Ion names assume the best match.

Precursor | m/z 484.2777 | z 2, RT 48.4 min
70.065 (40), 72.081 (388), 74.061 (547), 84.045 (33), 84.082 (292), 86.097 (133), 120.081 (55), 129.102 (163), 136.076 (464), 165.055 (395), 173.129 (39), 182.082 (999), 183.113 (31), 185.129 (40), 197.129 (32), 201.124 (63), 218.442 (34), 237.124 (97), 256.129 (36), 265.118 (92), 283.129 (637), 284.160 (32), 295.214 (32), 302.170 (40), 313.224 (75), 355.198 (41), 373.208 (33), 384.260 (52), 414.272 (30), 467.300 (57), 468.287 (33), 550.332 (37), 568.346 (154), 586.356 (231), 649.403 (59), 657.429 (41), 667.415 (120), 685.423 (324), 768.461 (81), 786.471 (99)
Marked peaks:
182.082 → y1
283.129 → y2
74.061 → immonium T
136.076 → immonium Y
72.081 → immonium V
685.423 → b7
84.082 → immonium K-17
586.356 → b6
568.346 → b6-18
86.097 → immonium L/I
667.415 → b7-18
786.471 → b8
265.118 → y2-18
768.461 → b8-18
313.224 → b3
201.124 → int TV
467.300 → b5-18
384.260 → b4
657.429 → a7
302.170 → int TTV
185.129 → int AI
173.129 → int TV-28
373.208 → int ATTV
284.160 → int TTV-18
295.214 → b3-18
183.113 → b2-17
Best match: KAIATTVTY, probability 99%
Modified residues: none
Error: +2.3 ppm
Explained intensity: 82%
Species: Homo sapiens
Precursor neutral mass: 966.541 Da
Order taken from the database: K1-I3

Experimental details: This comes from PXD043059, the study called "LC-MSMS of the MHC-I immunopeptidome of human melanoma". Organism(s): Homo sapiens. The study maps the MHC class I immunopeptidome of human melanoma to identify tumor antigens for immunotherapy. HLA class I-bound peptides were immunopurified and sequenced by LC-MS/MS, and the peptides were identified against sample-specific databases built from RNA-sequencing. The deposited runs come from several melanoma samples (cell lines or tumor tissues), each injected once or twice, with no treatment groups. Sample details: extract: MHC class I immunoprecipitated peptides. The workflow contained no protease digestion step. Spectra from orbitrap.